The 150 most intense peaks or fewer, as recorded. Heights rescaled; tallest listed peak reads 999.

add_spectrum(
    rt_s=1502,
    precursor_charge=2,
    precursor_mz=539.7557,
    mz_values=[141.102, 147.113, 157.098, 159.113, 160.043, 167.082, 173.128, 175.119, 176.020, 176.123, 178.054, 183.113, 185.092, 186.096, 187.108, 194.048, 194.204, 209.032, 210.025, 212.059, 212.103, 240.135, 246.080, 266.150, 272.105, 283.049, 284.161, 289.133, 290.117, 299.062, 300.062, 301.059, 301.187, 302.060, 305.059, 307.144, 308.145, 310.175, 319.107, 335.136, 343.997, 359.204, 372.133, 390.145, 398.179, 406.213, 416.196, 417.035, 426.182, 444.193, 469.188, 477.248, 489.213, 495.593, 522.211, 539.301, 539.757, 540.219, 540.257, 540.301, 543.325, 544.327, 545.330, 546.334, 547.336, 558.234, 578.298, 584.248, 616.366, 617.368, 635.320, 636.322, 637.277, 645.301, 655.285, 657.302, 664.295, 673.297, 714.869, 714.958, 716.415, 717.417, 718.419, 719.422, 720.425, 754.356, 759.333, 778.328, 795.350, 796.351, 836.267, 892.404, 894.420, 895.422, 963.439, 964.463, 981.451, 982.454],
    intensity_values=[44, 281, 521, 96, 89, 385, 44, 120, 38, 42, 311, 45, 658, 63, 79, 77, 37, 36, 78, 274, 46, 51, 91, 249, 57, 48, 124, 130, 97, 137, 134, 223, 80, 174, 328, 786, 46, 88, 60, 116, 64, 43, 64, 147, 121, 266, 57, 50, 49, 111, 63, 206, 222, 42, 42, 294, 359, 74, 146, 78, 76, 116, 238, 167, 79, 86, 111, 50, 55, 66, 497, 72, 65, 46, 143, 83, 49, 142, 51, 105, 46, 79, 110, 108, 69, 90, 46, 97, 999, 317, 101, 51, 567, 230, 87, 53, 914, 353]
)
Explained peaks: {"147.113": "y1", "157.098": "a2", "159.113": "int SV-CO", "167.082": "b2-H2O", "185.092": "b2", "186.096": "b2 isotope", "187.108": "int SV", "266.150": "b3-H2O", "284.161": "b3", "289.133": "y2-H2O", "290.117": "y2-NH3", "307.144": "y2", "308.145": "y2 isotope", "319.107": "int C[Carbamidomethyl]GT", "390.145": "int C[Carbamidomethyl]GTA", "398.179": "y7++", "406.213": "y3", "416.196": "a4", "426.182": "b4-H2O", "444.193": "b4", "477.248": "y4", "539.757": "parent++", "540.257": "parent++ isotope", "578.298": "y5", "584.248": "b6-H2O", "635.320": "y6", "636.322": "y6 isotope", "645.301": "a7", "655.285": "b7-H2O", "673.297": "b7", "754.356": "b8-H2O", "778.328": "y7-NH3", "795.350": "y7", "796.351": "y7 isotope", "894.420": "y8", "895.422": "y8 isotope", "963.439": "y9-H2O", "981.451": "y9", "982.454": "y9 isotope"}
Rank 1: PSVC[Carbamidomethyl]GTAVC[Carbamidomethyl]K (confidence 99%)
PTMs: carbamidomethylation on C4 and carbamidomethylation on C9
Molecular formula: C43H75N13O15S2
Precursor error: +2.0 ppm
Share of listed intensity explained: 63%
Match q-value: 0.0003
Protein: Vitamin K-dependent protein S (Pros1, Q08761)
Location: 209-218
Organism: Mus musculus
Residues the ladder does not order: none

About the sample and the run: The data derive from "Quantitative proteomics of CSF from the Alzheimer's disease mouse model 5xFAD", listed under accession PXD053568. The specimen is from Mus musculus. Protease used: trypsin. The mass spectrometer used was Q Exactive HF, with HCD as the fragmentation method.